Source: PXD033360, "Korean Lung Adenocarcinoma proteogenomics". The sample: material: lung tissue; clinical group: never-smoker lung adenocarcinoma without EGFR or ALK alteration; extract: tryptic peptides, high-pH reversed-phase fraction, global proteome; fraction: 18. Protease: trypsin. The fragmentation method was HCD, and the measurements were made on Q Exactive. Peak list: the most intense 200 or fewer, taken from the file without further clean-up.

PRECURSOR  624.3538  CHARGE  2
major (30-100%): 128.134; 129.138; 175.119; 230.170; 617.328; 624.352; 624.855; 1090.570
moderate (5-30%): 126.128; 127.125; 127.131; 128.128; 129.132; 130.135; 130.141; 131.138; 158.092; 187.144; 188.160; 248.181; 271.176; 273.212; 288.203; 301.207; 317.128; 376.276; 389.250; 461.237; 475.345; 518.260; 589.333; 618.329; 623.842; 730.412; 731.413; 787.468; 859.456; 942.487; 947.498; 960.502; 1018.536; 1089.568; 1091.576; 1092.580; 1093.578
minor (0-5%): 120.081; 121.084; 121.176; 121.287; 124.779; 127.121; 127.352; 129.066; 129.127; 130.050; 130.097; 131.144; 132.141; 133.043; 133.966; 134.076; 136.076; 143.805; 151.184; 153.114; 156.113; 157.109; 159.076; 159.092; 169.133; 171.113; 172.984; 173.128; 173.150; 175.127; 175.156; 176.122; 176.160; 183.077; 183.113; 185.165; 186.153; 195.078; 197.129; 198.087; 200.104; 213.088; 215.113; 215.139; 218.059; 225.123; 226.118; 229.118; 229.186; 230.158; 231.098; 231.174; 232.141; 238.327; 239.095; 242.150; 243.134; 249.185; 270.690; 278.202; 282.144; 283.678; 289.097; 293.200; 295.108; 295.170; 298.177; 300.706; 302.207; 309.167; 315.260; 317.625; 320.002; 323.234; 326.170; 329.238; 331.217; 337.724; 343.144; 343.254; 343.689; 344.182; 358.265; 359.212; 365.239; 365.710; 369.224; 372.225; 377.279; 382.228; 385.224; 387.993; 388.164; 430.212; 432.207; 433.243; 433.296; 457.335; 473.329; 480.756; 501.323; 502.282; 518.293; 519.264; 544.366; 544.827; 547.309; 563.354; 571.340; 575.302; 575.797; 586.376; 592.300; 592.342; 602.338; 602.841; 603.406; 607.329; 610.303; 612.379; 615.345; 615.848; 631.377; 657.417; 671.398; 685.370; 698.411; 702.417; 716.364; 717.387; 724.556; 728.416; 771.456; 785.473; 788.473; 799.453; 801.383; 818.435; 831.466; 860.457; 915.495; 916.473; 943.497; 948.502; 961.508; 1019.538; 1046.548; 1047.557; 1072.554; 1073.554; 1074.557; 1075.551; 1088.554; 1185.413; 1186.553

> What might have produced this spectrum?
[TMT6plex]-AC[Carbamidomethyl]GVLETIR, probability 99%

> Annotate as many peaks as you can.
126.13 tag reporter, 127.12 tag reporter, 127.13 tag reporter, 127.13 tag reporter, 128.13 tag reporter, 128.13 tag reporter, 129.13 tag reporter, 129.13 tag reporter, 129.14 tag reporter, 130.14 tag reporter, 130.14 tag reporter, 131.14 tag reporter, 131.14 tag reporter, 132.14 tag reporter isotope, 133.04 imm(C(cam)), 157.11 y1-H2O, 158.09 y1-NH3, 175.12 y1, 176.12 y1 isotope, 187.14 int. TI-CO, 197.13 int. TI-H2O, 213.09 int. ET-H2O, 215.14 int. TI, 218.06 int. C[Carbamidomethyl]G, 225.12 int. LE-H2O, 230.17 cleaved tag, 231.10 int. ET, 231.17 cleaved tag isotope, 243.13 int. LE, 271.18 y2-NH3, 273.21 a1, 288.20 y2, 301.21 b1, 317.13 int. C[Carbamidomethyl]GV, 326.17 int. LET-H2O, 344.18 int. LET, 372.23 y3-NH3, 389.25 y3, 430.21 int. C[Carbamidomethyl]GVL, 433.24 a2, 461.24 b2, 518.26 b3, 518.29 y4, 519.26 b3 isotope, 589.33 a4, 615.35 parent-H2O^2+, 615.85 parent-H2O^2+ isotope, 617.33 b4, 618.33 b4 isotope, 624.35 parent^2+, 624.86 parent^2+ isotope, 631.38 y5, 702.42 a5, 730.41 b5, 731.41 b5 isotope, 787.47 y7, 788.47 y7 isotope, 831.47 a6, 859.46 b6, 860.46 b6 isotope, 942.49 b7-H2O, 943.50 b7-H2O isotope, 947.50 y8, 948.50 y8 isotope, 960.50 b7, 961.51 b7 isotope

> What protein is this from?
Unconventional myosin-Va (MYO5A, Q9Y4I1), residues 683 to 691 (other genes whose proteins hold it: 2).